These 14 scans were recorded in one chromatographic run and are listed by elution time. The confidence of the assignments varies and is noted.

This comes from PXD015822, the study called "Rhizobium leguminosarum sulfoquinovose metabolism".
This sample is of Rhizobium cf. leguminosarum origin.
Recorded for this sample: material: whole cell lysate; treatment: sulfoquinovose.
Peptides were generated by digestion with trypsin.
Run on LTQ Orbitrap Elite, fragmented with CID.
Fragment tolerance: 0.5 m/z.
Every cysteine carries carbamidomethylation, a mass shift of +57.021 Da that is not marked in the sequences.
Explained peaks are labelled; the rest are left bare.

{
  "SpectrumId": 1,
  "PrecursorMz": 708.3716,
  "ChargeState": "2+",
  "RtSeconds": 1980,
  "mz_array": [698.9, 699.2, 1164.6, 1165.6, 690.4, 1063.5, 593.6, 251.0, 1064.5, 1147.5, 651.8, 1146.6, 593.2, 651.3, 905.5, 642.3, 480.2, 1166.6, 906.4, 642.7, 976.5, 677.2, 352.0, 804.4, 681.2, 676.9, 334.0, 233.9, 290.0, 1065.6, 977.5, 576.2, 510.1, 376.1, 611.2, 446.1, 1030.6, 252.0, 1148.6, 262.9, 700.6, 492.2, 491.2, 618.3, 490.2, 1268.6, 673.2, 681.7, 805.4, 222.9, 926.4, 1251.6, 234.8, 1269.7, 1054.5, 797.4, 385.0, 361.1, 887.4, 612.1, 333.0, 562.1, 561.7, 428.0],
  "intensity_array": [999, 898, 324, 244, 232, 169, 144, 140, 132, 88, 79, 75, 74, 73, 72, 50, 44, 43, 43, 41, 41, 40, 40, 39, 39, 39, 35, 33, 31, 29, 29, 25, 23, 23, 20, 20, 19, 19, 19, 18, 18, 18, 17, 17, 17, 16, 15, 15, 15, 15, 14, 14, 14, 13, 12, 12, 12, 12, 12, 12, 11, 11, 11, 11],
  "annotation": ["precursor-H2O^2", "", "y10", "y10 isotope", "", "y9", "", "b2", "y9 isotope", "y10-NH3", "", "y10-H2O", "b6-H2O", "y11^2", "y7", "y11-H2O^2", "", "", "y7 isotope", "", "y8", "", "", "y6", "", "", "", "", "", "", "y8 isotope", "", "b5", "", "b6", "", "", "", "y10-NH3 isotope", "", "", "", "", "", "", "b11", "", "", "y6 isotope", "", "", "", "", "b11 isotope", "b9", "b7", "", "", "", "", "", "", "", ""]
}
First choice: LHTSATWQETLK picked at isotope +1
Match confidence: almost certain
Calculated monoisotopic mass: 1413.7252 Da; Residues whose order the peaks leave open: Q8-E9, T10-L11

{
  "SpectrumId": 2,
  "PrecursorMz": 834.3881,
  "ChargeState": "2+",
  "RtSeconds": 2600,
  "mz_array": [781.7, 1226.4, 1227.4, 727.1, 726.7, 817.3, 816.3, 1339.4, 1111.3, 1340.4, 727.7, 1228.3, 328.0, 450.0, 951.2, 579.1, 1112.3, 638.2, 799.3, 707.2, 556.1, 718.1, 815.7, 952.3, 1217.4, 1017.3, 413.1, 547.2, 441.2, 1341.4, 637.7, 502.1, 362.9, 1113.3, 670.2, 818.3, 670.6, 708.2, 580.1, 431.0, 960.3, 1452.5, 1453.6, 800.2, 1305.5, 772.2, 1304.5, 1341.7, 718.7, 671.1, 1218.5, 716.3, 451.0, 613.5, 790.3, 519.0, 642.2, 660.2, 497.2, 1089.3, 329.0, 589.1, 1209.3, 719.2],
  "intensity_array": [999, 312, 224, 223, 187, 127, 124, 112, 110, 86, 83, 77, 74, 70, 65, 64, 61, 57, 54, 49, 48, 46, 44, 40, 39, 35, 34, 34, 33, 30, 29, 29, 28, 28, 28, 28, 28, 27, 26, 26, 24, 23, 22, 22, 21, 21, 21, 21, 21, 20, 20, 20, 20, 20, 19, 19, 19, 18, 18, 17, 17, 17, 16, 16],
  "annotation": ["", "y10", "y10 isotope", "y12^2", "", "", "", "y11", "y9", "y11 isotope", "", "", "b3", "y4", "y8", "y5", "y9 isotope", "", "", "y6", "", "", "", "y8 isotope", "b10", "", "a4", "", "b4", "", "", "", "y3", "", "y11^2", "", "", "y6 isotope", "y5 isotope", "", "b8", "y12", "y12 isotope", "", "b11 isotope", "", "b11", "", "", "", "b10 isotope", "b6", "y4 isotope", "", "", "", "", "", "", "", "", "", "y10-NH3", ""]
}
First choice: TLLIDCDEQESSTR picked at isotope +1
Match confidence: highly likely
Calculated monoisotopic mass: 1665.7516 Da; Residues whose order the peaks leave open: T1-L2, D7-E8, S12-R14

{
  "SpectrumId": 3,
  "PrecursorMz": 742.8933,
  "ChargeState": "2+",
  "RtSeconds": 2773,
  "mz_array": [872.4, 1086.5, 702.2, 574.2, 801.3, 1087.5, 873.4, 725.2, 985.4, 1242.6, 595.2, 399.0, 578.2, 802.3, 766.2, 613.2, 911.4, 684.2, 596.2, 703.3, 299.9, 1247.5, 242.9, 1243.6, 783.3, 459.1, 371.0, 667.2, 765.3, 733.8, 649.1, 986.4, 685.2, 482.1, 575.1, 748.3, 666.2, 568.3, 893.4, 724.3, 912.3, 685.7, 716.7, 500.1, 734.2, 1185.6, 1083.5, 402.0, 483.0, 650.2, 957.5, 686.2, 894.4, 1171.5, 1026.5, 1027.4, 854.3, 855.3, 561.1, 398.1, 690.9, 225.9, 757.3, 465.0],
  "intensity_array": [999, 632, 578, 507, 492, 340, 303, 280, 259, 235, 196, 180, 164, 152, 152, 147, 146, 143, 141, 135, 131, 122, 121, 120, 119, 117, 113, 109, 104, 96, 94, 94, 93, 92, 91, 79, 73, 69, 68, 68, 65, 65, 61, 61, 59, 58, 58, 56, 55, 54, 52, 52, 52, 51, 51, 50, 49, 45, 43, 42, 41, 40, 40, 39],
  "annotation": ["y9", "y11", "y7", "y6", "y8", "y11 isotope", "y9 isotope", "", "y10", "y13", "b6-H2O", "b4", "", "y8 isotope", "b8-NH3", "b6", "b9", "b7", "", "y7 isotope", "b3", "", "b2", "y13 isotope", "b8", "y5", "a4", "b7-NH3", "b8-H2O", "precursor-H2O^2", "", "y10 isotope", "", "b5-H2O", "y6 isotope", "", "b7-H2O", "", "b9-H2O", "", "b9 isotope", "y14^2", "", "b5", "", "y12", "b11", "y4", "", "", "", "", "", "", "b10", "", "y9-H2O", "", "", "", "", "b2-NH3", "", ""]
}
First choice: NQGVTIAVQN(deam)GGGLR
Match confidence: almost certain
Calculated monoisotopic mass: 1483.7743 Da; Error: -1.5 ppm; Residues whose order the peaks leave open: G12-R15

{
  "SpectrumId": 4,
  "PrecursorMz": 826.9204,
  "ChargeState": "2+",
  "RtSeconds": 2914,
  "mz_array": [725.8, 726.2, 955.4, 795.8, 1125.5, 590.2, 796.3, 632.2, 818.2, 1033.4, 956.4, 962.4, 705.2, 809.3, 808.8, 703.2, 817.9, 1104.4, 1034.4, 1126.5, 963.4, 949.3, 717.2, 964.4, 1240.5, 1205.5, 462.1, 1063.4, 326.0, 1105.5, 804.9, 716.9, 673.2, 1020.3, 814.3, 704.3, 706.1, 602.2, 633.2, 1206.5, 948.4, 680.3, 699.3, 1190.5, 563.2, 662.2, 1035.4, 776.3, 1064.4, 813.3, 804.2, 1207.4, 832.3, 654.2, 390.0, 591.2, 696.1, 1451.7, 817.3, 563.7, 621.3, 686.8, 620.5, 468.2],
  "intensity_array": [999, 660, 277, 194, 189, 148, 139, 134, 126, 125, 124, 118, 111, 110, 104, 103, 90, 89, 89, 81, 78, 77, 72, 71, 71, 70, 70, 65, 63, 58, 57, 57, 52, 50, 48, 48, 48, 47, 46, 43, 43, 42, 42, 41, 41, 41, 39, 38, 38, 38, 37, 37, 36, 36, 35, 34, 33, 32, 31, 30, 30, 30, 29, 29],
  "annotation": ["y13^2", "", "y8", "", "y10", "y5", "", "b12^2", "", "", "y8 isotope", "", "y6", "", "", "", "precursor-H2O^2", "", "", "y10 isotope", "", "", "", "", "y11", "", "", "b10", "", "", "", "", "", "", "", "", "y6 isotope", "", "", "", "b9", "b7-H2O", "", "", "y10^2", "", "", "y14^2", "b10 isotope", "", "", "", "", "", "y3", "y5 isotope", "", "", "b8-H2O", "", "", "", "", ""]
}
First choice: TTPIDGIHLDAENTR
Match confidence: highly likely
Calculated monoisotopic mass: 1651.8166 Da; Error: +5.9 ppm; Residues whose order the peaks leave open: P3-I4, G6-I7, H8-L9, A11-E12, N13-R15

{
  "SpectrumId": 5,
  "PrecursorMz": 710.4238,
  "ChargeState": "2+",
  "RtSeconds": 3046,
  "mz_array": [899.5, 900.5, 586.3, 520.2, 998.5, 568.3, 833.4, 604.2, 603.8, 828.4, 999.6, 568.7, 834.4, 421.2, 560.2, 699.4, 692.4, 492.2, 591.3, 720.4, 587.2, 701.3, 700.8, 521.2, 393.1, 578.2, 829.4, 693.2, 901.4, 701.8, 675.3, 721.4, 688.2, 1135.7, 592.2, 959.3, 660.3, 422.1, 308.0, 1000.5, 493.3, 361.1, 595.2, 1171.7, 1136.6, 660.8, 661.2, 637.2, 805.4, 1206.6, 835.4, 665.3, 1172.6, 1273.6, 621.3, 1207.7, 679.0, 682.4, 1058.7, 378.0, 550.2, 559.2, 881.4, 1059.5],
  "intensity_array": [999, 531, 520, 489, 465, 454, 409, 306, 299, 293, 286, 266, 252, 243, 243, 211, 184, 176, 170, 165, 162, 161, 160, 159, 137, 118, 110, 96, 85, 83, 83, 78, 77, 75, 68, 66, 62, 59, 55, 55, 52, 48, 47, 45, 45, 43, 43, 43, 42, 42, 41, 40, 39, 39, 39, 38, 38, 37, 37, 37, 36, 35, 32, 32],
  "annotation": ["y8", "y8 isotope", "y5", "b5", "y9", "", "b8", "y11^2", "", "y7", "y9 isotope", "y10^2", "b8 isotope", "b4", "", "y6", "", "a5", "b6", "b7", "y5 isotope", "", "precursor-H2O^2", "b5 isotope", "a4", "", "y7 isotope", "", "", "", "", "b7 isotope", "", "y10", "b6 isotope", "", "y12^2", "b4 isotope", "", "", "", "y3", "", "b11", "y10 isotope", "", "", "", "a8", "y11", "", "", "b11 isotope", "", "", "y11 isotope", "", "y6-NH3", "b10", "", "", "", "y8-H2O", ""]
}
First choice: VLAHVAEIPQLTK picked at isotope +1
Match confidence: almost certain
Calculated monoisotopic mass: 1417.8293 Da; Residues whose order the peaks leave open: P9-Q10, T12-K13

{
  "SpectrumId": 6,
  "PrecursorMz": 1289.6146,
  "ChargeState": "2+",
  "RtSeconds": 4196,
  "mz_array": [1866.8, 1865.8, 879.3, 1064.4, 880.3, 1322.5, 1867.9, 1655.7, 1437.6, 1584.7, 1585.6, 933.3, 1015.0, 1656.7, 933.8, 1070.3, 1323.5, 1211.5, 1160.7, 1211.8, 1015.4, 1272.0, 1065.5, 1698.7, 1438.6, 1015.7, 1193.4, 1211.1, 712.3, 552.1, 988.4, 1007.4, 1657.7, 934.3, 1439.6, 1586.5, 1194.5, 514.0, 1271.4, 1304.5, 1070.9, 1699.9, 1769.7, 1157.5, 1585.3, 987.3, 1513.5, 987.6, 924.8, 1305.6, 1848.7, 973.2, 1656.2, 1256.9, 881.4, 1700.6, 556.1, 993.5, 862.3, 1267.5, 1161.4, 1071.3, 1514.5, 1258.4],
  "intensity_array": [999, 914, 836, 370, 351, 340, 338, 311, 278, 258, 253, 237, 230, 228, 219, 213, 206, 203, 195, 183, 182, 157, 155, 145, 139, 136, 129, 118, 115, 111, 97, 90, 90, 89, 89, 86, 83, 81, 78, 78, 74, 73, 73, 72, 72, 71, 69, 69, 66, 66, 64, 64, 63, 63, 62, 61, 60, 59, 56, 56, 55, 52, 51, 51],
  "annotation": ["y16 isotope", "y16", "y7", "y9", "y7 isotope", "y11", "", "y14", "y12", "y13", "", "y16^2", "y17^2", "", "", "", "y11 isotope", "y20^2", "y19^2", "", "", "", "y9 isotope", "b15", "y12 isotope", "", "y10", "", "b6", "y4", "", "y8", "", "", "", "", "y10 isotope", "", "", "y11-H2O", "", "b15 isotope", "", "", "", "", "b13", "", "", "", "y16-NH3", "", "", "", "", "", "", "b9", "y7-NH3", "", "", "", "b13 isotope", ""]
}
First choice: GVTYQYPIAFDEEGKPTEFETR picked at isotope +1
Match confidence: almost certain
Calculated monoisotopic mass: 2576.2071 Da; Residues whose order the peaks leave open: G1-V2, Y4-Q5, P7-I8, P16-E18, F19-R22

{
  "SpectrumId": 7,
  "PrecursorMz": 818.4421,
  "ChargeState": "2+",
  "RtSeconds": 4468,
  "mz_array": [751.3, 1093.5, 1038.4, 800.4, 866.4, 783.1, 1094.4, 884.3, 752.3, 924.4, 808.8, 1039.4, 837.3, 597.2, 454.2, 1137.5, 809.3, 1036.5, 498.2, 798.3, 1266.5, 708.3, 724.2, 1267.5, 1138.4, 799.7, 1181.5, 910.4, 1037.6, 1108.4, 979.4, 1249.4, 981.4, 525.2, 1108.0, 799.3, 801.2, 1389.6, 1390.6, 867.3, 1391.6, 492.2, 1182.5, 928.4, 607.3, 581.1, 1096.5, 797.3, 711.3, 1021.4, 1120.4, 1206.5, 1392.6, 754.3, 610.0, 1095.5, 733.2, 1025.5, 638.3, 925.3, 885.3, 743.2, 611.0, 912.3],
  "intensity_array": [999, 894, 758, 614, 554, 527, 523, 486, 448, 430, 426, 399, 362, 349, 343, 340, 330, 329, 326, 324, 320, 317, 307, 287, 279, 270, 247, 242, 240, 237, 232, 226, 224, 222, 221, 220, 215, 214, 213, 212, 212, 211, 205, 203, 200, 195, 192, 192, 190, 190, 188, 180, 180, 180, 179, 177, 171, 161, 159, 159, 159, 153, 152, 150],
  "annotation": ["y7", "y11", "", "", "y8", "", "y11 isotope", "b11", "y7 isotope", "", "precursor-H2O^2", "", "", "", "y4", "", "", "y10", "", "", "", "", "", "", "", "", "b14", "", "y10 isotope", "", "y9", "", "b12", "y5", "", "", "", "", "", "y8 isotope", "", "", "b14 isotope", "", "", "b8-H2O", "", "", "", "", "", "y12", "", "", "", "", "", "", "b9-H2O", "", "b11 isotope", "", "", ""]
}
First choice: GGIGGSLGGLDPEAPLPK picked at isotope +1
Match confidence: about even
Alternatives: GAVGGSLGGLDPEAPLPK picked at isotope +1, about even

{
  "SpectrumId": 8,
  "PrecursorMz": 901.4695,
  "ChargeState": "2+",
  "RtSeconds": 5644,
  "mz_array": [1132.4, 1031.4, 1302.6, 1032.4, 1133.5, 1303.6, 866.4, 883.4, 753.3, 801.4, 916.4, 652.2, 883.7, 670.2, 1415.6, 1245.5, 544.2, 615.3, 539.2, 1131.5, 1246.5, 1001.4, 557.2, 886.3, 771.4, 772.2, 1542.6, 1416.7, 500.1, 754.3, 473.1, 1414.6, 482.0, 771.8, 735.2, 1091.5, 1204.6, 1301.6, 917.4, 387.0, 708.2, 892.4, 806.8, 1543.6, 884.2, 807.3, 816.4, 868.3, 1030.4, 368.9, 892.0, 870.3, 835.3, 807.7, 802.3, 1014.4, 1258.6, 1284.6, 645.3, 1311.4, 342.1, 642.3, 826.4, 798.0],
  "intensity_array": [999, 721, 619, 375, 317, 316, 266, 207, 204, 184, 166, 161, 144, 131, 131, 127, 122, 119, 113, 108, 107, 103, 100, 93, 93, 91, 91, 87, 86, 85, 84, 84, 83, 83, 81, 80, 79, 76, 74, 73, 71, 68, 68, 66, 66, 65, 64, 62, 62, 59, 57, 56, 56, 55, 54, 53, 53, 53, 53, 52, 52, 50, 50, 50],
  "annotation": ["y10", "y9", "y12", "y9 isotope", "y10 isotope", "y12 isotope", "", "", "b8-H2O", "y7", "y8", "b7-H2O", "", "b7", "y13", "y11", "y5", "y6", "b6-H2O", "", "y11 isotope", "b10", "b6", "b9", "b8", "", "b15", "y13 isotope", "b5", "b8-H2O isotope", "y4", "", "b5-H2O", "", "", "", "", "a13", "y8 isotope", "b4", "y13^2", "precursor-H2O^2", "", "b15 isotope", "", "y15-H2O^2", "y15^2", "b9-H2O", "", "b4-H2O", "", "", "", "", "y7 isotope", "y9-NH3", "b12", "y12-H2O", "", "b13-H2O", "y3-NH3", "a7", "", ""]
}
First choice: IGTDLGLTN(deam)DWAANVIK
Match confidence: almost certain
Calculated monoisotopic mass: 1800.9258 Da; Error: -0.7 ppm; Residues whose order the peaks leave open: I1-G2, T3-D4, N14-V15, I16-K17

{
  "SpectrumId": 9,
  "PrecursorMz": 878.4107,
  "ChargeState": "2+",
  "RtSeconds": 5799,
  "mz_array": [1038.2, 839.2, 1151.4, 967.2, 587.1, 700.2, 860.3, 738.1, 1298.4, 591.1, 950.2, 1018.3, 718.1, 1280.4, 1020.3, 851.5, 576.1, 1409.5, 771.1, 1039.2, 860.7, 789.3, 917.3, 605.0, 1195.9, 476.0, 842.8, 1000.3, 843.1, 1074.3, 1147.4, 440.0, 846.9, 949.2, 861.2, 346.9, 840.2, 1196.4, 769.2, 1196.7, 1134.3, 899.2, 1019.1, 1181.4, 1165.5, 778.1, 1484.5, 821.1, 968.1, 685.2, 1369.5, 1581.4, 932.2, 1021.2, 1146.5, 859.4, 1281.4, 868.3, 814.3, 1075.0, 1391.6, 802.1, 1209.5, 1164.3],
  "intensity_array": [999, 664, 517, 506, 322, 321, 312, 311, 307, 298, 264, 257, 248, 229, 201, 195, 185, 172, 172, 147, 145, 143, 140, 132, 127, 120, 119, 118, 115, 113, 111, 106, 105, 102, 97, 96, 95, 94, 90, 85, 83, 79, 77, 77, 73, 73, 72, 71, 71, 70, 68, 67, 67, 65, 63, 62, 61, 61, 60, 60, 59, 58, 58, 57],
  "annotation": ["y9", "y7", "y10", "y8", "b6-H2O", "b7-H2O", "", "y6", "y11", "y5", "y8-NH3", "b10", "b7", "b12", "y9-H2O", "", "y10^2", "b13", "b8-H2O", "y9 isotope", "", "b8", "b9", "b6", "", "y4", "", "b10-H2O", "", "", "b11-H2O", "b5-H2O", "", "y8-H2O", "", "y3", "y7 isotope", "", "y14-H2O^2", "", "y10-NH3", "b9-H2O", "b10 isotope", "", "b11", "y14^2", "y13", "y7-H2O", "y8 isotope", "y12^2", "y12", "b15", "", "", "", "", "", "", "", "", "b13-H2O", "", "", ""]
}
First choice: SIADAFLAQTFDEN(deam)GR
Match confidence: highly likely
Calculated monoisotopic mass: 1754.8111 Da; Error: -2.4 ppm; Residues whose order the peaks leave open: S1-I2, N14-G15

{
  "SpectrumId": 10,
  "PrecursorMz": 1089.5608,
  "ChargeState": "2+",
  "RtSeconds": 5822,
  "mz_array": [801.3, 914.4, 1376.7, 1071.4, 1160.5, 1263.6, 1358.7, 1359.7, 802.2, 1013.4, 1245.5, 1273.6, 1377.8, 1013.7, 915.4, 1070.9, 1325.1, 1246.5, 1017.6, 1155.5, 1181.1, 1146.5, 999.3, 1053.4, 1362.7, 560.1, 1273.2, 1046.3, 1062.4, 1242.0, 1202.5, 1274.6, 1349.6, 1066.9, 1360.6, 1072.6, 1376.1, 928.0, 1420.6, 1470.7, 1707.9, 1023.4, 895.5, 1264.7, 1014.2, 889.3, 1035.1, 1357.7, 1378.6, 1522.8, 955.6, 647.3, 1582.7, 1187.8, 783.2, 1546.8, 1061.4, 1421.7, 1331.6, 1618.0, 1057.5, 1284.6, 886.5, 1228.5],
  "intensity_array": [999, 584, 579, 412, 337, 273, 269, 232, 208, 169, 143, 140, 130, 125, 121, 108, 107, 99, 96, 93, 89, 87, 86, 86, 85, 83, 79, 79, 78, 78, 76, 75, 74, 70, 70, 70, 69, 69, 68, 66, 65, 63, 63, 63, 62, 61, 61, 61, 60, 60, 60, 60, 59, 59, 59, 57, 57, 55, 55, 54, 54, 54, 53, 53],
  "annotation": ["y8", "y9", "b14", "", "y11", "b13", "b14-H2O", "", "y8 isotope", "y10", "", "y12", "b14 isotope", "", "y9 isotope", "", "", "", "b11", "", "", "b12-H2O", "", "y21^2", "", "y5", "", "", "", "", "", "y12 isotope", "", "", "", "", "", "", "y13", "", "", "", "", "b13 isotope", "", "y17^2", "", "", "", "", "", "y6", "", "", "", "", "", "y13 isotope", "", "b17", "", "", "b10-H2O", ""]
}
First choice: ATAGVANATFIFVLPGSPGACR picked at isotope +1
Match confidence: highly likely
Calculated monoisotopic mass: 2176.1099 Da; Residues whose order the peaks leave open: T2-V5, A6-T9, P15-G16, P18-R22

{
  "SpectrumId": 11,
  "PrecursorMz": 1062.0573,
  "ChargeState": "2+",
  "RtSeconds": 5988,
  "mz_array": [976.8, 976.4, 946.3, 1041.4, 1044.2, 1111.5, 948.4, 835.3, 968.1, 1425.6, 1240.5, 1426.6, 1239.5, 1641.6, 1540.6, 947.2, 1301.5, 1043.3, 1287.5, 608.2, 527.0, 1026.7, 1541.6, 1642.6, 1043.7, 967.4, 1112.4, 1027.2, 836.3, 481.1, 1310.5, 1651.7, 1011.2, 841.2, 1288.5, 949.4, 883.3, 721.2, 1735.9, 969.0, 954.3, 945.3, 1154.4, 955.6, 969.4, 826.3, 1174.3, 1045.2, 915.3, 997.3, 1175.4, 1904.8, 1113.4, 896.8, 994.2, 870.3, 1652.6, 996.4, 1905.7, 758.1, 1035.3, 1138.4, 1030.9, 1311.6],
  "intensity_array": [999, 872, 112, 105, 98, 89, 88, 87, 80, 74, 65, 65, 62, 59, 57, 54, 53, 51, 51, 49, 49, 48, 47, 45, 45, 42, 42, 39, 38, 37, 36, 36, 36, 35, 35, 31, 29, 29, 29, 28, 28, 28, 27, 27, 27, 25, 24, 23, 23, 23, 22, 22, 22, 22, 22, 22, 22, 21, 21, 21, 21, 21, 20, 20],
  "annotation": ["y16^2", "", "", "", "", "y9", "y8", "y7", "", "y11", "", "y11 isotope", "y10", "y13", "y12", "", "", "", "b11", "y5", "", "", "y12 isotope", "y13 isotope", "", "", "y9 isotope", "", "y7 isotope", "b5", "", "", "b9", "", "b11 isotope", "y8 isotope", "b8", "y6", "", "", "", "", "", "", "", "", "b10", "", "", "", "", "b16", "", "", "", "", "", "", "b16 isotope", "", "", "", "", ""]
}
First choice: AVPNVTDWQYLNLNYIAK picked at isotope +1
Match confidence: almost certain
Calculated monoisotopic mass: 2121.0895 Da; Residues whose order the peaks leave open: A1-V2, P3-V5, N14-I16, A17-K18

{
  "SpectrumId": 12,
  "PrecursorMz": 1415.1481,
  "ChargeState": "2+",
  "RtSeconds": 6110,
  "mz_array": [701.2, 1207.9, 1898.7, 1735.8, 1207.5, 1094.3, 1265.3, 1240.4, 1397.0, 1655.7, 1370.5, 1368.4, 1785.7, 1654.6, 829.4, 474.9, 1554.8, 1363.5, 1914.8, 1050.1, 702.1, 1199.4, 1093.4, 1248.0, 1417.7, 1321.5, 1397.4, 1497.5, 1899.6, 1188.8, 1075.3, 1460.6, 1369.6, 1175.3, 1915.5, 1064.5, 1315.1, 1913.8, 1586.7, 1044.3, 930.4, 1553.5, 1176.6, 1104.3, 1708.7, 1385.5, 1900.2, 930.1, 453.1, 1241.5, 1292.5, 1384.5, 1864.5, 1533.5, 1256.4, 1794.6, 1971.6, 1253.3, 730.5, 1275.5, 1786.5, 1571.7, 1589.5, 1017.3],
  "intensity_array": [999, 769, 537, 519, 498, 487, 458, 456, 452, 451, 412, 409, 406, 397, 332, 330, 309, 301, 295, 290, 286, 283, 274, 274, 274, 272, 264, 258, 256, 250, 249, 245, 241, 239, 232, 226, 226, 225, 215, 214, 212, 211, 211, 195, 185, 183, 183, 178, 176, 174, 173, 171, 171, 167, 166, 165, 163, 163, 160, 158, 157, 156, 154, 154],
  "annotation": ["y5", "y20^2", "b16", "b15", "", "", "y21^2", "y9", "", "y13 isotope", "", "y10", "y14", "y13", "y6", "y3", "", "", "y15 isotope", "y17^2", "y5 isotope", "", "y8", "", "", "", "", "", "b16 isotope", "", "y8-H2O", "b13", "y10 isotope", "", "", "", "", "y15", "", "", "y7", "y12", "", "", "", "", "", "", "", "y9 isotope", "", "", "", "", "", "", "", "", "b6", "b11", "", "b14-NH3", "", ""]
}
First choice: LWDPFAGQQMTGQQFYTQPENWR picked at isotope +1
Match confidence: almost certain
Calculated monoisotopic mass: 2827.2813 Da; Residues whose order the peaks leave open: L1-W2, P4-A6, G7-Q8, G12-Q13, P19-E20, N21-R23

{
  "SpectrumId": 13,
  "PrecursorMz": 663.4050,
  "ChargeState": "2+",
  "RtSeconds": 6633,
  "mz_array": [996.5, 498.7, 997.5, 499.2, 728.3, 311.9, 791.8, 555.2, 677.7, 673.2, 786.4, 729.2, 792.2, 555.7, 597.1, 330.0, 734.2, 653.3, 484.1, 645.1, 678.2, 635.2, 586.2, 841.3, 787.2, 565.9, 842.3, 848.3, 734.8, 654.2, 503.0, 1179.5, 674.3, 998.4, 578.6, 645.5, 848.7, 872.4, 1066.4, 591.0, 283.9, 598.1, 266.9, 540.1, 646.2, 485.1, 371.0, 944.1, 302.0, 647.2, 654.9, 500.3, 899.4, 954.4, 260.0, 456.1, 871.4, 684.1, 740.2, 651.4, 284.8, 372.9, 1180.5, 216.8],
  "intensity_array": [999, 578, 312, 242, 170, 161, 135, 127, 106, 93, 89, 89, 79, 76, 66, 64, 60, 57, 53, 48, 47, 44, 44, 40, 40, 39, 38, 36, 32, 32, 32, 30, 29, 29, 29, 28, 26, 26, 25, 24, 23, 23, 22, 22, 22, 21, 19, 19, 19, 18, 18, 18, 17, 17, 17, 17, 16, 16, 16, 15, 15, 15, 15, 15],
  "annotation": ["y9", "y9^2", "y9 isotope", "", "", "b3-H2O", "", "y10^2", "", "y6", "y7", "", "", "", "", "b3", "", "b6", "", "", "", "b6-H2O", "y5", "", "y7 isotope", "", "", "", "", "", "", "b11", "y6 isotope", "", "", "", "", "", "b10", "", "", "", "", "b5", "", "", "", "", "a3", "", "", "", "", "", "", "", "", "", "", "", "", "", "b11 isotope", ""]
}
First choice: N(deam)TIPILSNVLLK
Match confidence: almost certain
Calculated monoisotopic mass: 1324.7966 Da; Error: -0.9 ppm; Residues whose order the peaks leave open: N1-T2, P4-I5, N8-L10

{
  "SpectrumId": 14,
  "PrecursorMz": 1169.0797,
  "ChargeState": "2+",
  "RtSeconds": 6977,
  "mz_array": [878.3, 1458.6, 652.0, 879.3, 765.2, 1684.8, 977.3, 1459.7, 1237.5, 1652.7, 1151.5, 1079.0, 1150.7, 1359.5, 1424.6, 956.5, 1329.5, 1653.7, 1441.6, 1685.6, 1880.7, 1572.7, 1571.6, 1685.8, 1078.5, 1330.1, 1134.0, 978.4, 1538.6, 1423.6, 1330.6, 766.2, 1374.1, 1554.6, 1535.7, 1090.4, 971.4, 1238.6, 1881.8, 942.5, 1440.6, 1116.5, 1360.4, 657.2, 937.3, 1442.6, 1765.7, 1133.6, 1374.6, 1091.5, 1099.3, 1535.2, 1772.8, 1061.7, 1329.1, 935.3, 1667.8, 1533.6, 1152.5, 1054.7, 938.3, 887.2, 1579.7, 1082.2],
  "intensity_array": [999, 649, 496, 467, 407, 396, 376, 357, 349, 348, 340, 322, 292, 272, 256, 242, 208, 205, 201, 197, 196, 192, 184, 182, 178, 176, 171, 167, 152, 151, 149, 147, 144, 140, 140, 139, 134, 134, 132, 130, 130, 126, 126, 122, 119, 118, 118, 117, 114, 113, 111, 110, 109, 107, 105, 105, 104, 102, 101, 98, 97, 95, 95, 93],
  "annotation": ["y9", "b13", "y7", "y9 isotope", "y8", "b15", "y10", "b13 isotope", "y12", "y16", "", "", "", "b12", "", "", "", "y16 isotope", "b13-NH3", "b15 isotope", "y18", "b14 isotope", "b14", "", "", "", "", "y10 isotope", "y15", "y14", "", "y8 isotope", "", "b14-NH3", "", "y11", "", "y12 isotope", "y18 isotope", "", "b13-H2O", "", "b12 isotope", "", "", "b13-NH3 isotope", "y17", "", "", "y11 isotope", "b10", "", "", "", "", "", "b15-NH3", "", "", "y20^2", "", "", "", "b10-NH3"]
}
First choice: DLNLDINDGEFLVLLGSSGCGK picked at isotope +1
Match confidence: almost certain
Calculated monoisotopic mass: 2335.1366 Da; Residues whose order the peaks leave open: D1-L2, N3-L4, G9-E10, G16-K22